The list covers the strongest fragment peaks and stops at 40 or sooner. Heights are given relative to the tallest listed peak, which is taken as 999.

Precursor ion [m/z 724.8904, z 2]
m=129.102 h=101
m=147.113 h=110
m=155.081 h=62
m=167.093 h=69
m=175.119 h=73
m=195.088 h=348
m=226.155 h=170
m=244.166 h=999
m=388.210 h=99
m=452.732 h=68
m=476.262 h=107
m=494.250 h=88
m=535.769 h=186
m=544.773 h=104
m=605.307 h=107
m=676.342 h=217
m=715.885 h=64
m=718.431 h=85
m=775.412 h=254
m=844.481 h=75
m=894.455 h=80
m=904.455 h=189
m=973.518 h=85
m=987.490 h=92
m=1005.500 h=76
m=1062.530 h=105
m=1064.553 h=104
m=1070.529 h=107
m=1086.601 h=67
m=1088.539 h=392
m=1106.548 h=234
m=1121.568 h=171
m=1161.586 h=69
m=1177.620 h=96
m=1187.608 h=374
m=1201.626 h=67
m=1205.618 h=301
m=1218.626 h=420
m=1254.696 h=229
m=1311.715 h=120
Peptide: HGPALEAVETTVPK (0.99)
Elemental formula: C64H105N17O21
Calculated monoisotopic mass: 1447.7671 Da
Intensity explained: 78%
Bond coverage: 12 of 13
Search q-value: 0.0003
From protein: Tyrosine-protein kinase BAZ1B (Baz1b, Q9Z277)
Residues: 972-985
Organism: Mus musculus
Order not fixed by the main ion series: P3-A4
Assignments:
147.11,y1
244.17,y2
844.48,y8
973.52,y9
1086.60,y10
1254.70,y12
1311.72,y13
195.09,b2
476.26,b5
605.31,b6
676.34,b7
775.41,b8
388.21,b8^2+
904.46,b9
452.73,b9^2+
1005.50,b10
1106.55,b11
1205.62,b12
129.10,y1-18
226.16,y2-18
987.49,b10-18
494.25,b10-18^2+
1088.54,b11-18
544.77,b11-18^2+
1187.61,b12-18
167.09,a2
1177.62,a12
715.89,precursor-18^2+
155.08,int. GP

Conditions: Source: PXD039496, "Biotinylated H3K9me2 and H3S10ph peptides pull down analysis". The origin of the sample is Mus musculus. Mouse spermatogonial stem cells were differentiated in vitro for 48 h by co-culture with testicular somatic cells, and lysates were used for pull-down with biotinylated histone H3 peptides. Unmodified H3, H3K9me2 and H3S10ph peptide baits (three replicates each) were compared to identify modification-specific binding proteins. Sample conditions: strain: EGFP-SSC cell line; material: spermatogonial stem cell lysate; time: 48 h differentiation co-culture; extract: biotin-streptavidin peptide pull-down, on-bead digest. Peptides were produced with trypsin as the protease. Run on Orbitrap Fusion Lumos. The peak lists were processed by MaxQuant, which moves fragments of known charge to their 1+ m/z.